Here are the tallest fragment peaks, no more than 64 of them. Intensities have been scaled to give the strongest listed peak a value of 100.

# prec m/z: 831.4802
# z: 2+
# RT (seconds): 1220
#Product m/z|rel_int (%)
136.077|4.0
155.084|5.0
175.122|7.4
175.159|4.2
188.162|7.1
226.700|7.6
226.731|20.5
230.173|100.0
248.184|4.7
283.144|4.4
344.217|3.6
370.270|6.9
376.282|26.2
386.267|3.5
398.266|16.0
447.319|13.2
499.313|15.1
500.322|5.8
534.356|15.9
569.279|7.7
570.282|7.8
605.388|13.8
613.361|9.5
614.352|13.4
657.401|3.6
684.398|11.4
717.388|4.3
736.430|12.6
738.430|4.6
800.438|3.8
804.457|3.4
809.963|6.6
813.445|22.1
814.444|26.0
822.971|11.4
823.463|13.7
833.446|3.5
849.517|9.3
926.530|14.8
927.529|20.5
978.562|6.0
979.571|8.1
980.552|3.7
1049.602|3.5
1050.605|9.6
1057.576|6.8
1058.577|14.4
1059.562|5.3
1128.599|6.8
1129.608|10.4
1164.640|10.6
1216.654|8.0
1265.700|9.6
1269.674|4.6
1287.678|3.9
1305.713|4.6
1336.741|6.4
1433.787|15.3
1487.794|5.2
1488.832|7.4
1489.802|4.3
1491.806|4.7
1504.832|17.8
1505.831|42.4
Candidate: (tmt)-PATNAELMASAK(tmt)
Match confidence: secure
Also possible: none found
Formula: C66[13C]8H126N16[15N]2O22S | Precursor error: +14.1 ppm | Share of listed intensity explained: 48% | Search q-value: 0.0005 | Order taken from the database: P1-A2
Fragment ions:
230.173 whole tag
370.270 a2
376.282 y1
398.266 b2
447.319 y2
499.313 b3
500.322 b3 iso1
534.356 y3
605.388 y4
613.361 b4
684.398 b5
736.430 y5
813.445 b6
822.971 parent-NH3++
823.463 parent-NH3++ iso1
849.517 y6
926.530 b7
978.562 y7
1049.602 y8
1057.576 b8
1128.599 b9

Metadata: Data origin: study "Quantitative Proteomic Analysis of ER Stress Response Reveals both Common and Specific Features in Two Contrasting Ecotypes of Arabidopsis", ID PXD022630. The origin of the sample is Arabidopsis thaliana. Experimental condition: material: whole seedlings. The peptides come from proteins digested with trypsin. For these measurements the instrument was Q Exactive and fragmentation was done by HCD.